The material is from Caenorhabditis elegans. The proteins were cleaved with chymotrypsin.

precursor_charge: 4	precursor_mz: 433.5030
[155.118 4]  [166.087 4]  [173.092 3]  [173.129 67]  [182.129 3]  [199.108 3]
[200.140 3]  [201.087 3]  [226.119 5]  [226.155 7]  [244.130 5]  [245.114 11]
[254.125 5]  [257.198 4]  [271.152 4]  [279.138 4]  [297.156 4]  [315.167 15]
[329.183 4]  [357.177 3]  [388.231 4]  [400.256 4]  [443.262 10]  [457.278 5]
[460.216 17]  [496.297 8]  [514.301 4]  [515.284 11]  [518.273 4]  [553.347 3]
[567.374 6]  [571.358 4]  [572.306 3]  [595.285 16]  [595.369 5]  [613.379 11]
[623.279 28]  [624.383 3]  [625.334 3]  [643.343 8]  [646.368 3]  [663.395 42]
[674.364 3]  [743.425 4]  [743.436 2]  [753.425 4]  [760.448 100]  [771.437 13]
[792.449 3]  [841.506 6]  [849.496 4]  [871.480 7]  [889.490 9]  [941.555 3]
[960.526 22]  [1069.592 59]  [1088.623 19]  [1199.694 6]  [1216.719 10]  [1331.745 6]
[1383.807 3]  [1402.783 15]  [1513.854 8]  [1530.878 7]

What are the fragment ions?
760.448 y6 | 173.129 a2 | 663.395 y5 | 960.526 y8 | 1088.623 y9 | 315.167 internal-KAD | 1402.783 y12 | 515.284 b5 | 443.262 internal-KADK | 1216.719 y10 | 889.490 y7 | 1513.854 y13-17 | 496.297 internal-PKNR | 226.155 internal-PK | 871.480 y7-18 | 1530.878 y13 | 1331.745 y11 | 1199.694 y10-17 | 457.278 internal-KKAE | 595.369 internal-PKNRV | 244.130 internal-DK | 743.425 y6-17 | 329.183 internal-KAE | 400.256 b4 | 166.087 y1 | 518.273 y4-17 | 257.198 internal-KK | 271.152 internal-NR | 646.368 y5-17 | 173.092 internal-AE-28 | 200.140 internal-KA | 201.087 internal-AE

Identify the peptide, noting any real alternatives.
SIKADKKAEPKNRVF, high

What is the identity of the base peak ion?
The ion y6 accounts for m/z 760.448: the last 6 residues (PKNRVF), charge 1+.

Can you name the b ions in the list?
b4 and b5.